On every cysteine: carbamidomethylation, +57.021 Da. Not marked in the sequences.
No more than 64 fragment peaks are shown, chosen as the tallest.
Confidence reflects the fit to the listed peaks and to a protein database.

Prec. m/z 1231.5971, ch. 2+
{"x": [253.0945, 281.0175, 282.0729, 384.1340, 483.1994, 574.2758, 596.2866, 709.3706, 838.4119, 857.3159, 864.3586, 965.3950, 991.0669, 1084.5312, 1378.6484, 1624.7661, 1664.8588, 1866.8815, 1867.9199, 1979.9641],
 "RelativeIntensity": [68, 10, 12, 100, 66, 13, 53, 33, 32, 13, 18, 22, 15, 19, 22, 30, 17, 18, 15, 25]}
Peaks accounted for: b2+ = 253.0945, b3+ = 384.1340, b4+ = 483.1994, b5+ = 596.2866, b6+ = 709.3706, b7+ = 838.4119, y7+ = 864.3586, y8+ = 965.3950, b9+ = 1084.5312, y13+ = 1378.6484, y15+ = 1624.7661, y17+ = 1866.8815, y18+ = 1979.9641
Candidate: DHMVLLEFVTAAGITHGMDELY, good
Modified residues: none
Monoisotopic mass: 2461.1658 Da
Peptide ends: one end was not made by the enzyme

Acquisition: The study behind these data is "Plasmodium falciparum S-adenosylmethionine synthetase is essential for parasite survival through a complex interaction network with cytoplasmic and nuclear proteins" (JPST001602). The sample: organism: Plasmodium falciparum; strain: NF54; extract: streptavidin pull-down of biotinylated proteins; method: nanoLC-MS/MS Orbitrap Exploris 480 DDA positive mode. Digestion was done with trypsin. Precursors were fragmented using HCD.